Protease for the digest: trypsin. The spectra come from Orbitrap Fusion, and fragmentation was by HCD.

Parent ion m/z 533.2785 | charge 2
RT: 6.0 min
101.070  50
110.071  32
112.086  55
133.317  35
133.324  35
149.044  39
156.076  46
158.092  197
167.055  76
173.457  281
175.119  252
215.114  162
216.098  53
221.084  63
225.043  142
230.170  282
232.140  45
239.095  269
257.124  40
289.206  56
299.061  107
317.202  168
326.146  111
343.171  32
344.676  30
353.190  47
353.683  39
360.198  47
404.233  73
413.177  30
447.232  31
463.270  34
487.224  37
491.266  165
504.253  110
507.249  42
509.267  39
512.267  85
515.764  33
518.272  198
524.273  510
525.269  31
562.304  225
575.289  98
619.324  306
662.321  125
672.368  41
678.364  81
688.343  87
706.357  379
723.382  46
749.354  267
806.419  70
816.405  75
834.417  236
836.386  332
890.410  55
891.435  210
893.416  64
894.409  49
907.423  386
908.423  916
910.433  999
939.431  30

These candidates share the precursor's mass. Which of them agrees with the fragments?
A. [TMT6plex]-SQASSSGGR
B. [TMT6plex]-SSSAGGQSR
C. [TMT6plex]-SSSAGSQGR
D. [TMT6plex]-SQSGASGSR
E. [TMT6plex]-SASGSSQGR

C ([TMT6plex]-SSSAGSQGR). For the b and y ions, the match counts are 6 for A, 12 for B, 16 for C, 4 for D and 10 for E.

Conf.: very strong
Ions assigned: imm Q (101.070); imm R-NH3 (112.086); y(1)-NH3 (158.092); y(1) (175.119); y(2)-NH3 (215.114); internal SQ (216.098); cleaved tag (230.170); y(2) (232.140); a(1) (289.206); b(1) (317.202); y(3)-NH3 (343.171); y(3) (360.198); b(2) (404.233); y(4) (447.232); a(3) (463.270); y(5)-NH3 (487.224); b(3) (491.266); y(5) (504.253); parent-H2O++ (524.273); b(4) (562.304); y(6) (575.289); b(5) (619.324); y(7) (662.321); a(6) (678.364); b(6)-H2O (688.343); b(6) (706.357); y(8) (749.354); a(7) (806.419); b(7)-H2O (816.405); b(7) (834.417); b(8) (891.435)